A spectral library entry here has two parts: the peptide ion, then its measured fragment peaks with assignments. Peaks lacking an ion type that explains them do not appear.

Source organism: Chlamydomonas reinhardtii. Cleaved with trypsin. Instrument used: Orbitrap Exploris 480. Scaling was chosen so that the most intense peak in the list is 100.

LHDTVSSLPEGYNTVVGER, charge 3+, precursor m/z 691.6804
175.119 70 y1
251.151 40 b2
284.124 29 internal PEG
361.184 31 y3
460.252 53 y4
559.320 33 y5
566.293 32 b5
601.797 23 y11-H2O²⁺
610.800 65 y11²⁺
653.328 18 b6
660.369 48 y6
722.350 63 b7-H2O
740.362 34 b7
756.399 20 y7-H2O
774.412 84 y7
835.433 56 b8-H2O
853.444 51 b8
937.471 38 y8
994.495 100 y9
1123.540 58 y10
1220.593 87 y11
Probability correct: 0.99